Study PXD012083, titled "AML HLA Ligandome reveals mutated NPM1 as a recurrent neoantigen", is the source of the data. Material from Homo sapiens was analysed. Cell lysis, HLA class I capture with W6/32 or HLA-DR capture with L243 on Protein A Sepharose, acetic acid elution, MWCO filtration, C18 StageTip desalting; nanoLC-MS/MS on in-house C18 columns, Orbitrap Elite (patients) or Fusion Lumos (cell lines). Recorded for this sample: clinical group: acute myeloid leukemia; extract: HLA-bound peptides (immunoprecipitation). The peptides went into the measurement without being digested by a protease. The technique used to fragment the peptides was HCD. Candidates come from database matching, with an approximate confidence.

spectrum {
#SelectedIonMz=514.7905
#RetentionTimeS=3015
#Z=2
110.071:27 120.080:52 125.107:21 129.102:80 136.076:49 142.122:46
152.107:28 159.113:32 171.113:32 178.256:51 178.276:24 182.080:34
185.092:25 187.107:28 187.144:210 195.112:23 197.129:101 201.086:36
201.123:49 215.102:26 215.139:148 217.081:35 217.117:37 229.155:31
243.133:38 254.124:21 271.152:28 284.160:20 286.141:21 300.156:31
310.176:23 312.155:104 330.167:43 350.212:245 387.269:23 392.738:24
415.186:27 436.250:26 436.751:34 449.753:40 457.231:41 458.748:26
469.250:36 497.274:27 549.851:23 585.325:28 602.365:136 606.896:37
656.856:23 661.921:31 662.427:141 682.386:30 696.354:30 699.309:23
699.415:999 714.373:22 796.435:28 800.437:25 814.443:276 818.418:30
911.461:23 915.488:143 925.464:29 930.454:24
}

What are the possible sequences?
LTDPSQRLV (99%)

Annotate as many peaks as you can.
internal-PS 185.092; a2 187.144; b2-H2O 197.129; b2 215.139; internal-TD 217.081; b3-H2O 312.155; b3 330.167; y6²⁺ 350.212; y3 387.269; internal-PSQR 469.250; y5 602.365; y6-NH3 682.386; y6 699.415; y7-H2O 796.435; y7 814.443; y8 915.488

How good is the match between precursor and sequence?
Theory gives m/z 514.7904; the error is then +0.2 ppm.

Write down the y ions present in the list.
y3, y5, y6, y7 and y8.

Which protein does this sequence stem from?
Catenin beta-1 (CTNNB1, P35222), residues 370 to 378.